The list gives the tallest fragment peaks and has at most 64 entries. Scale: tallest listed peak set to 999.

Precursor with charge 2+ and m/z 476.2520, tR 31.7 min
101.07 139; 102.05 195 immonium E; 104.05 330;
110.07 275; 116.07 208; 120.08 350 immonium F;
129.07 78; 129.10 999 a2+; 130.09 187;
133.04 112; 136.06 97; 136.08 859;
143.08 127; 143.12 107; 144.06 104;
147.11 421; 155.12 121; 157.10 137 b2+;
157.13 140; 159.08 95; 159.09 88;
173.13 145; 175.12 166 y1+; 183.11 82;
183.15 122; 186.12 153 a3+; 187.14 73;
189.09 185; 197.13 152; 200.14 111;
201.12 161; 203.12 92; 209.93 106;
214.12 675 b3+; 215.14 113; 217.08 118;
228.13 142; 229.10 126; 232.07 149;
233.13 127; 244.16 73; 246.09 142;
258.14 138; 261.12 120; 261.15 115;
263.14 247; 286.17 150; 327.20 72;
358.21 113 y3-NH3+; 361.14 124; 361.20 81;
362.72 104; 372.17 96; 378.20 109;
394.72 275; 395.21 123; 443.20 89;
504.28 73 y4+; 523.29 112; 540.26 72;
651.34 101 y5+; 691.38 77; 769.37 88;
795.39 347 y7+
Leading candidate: GVGSFEISR
Confidence: probable, 90%
Lower-ranked matches: none found
Monoisotopic mass: 950.4821 Da | Precursor mass error: +7.7 ppm | Bond coverage: 5 of 8 | Protein: Eukaryotic translation initiation factor 2A (LOC116291710, A0A6P8HG29) | Precursor neutral mass: 950.489 Da | Termini: one end was not made by the enzyme | Order not shown by the fragments: G1-V2, E6-S8

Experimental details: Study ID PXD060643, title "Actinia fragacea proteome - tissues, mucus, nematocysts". Sample origin: Actinia fragacea. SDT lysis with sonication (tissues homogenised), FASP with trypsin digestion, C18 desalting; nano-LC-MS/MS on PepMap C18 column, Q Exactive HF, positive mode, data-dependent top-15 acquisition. Conditions of this sample: extract: SDT buffer protein extract, trypsin digest. Digestion was done with trypsin. Spectra were recorded on Q Exactive HF using HCD fragmentation.